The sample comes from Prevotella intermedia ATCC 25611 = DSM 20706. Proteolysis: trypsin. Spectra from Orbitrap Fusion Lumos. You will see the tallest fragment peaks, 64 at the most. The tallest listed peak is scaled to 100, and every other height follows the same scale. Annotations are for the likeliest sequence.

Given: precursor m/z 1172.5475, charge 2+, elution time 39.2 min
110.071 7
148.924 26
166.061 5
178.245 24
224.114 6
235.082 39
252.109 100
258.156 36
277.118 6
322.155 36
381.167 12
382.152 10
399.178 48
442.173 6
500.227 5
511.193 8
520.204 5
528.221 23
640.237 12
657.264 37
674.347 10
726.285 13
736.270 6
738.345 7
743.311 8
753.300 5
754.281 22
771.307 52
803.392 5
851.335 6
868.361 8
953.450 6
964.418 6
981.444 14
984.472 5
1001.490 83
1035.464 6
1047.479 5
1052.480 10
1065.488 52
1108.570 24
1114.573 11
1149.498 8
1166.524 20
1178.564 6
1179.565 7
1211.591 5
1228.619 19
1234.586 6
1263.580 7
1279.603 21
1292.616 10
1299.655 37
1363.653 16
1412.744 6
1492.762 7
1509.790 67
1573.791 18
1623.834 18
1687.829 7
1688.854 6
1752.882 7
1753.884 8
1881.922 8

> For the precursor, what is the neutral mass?
By the relation M = (m/z − 1.00728) × 2, M is 2343.080 Da.

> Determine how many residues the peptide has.
The peptide is 20 residues long.

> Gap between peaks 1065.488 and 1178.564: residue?
Gap: 113.076 | Match: leucine or isoleucine (L/I) | Residue mass: 113.084

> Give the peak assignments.
110.071 = imm. H, 224.114 = a2, 235.082 = b2-NH3, 252.109 = b2, 258.156 = y2-CH4SO, 277.118 = internal FE, 322.155 = y2, 381.167 = b3-H2O, 382.152 = b3-NH3, 399.178 = b3, 500.227 = a4, 511.193 = b4-NH3, 520.204 = internal FEEN, 528.221 = b4, 640.237 = b5-NH3, 657.264 = b5, 674.347 = y6-CH4SO, 738.345 = y6, 743.311 = a6, 753.300 = b6-H2O, 754.281 = b6-NH3, 771.307 = b6, 803.392 = y7-CH4SO, 851.335 = b7-NH3, 868.361 = b7, 953.450 = a8, 964.418 = b8-NH3, 981.444 = b8, 1001.490 = y9-CH4SO, 1047.479 = y9-H2O, 1052.480 = b9, 1065.488 = y9, 1114.573 = y10-CH4SO, 1149.498 = b10-NH3, 1166.524 = b10, 1178.564 = y10, 1179.565 = y10 isotope, 1228.619 = y11-CH4SO, 1279.603 = b11, 1292.616 = y11, 1299.655 = y12-CH4SO, 1363.653 = y12, 1412.744 = y13-CH4SO, 1509.790 = y14-CH4SO, 1573.791 = y14, 1623.834 = y15-CH4SO, 1687.829 = y15, 1752.882 = y16-CH4SO, 1753.884 = y16-CH4SO isotope, 1881.922 = y17-CH4SO

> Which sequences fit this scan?
1) NHFEENPIANIPTESITDM(+15.99)R | 99%

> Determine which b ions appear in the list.
b2, b3, b4, b5, b6, b7, b8, b9, b10 and b11.

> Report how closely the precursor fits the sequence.
The calculated m/z is 1172.5473, so the error is +0.1 ppm.

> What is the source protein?
GLPGLI family protein (CTI18_11985, A0A2G8I7Y4), residues 222 to 241.

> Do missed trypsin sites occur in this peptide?
It has none.